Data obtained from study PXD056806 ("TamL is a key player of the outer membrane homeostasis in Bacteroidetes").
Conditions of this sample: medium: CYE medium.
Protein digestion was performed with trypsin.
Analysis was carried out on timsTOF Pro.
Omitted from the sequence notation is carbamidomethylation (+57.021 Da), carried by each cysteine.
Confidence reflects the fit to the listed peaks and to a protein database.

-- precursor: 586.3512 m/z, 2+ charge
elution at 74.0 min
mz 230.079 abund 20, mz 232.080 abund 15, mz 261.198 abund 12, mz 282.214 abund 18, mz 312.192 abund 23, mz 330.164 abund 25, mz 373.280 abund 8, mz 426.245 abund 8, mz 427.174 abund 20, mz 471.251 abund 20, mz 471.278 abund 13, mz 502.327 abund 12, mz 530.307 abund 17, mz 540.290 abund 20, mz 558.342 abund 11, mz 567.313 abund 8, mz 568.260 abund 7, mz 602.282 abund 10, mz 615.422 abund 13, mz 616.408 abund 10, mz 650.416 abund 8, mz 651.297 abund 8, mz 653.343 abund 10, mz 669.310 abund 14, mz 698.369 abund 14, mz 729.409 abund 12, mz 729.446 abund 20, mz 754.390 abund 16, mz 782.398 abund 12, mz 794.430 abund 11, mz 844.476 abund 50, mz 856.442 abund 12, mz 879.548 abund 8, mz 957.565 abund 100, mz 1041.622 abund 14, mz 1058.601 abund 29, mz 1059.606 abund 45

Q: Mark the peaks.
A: y(3) +LLK at 373.280 | y(4) +E at 502.327 | y(6) +NL at 729.446 | y(7) +D at 844.476 | y(8) +L at 957.565 | y(9) +T at 1058.601 | b(6)-NH3 at 653.343 | b(7)-NH3 at 782.398 | internal TLD at 330.164

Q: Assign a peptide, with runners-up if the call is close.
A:
  ITLDNLELLK, high, 99%

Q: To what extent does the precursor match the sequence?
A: The error is +1.6 ppm relative to the theoretical m/z of 586.3503.

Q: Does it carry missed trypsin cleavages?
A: It has none.